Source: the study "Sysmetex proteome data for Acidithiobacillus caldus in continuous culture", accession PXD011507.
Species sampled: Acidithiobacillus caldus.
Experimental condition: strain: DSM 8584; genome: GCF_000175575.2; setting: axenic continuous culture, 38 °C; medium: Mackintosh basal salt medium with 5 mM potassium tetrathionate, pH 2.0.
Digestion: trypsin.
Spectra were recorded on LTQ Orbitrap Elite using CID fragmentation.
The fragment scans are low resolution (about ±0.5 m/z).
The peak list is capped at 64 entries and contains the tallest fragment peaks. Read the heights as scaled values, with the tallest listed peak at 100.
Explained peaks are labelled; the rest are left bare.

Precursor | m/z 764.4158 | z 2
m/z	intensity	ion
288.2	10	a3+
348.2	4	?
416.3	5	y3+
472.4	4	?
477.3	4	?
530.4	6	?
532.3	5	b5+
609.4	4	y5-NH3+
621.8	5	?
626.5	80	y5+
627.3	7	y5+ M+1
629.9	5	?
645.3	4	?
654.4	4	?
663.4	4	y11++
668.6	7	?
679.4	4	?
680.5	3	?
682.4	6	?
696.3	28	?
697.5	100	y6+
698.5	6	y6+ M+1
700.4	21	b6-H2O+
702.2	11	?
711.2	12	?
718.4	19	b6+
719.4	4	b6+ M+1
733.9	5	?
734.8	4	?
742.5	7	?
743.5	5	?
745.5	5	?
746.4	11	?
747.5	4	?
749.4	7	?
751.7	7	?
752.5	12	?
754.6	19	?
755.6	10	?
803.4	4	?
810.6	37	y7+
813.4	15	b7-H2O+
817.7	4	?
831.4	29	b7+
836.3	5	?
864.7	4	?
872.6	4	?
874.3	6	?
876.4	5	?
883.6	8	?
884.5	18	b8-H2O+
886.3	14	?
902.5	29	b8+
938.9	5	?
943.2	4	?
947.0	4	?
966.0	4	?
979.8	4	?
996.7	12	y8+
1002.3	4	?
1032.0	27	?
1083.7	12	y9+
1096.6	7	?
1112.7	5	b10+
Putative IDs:
  SDLESWIAPILQR [0.99]
PTMs: none
Calculated mass: 1526.8093 Da
Error: +5.1 ppm
Bonds covered: 7 of 12
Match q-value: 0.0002
Species: Acidithiobacillus caldus
Order not shown by the fragments: S1-D2, L3-E4, P9-I10, L11-R13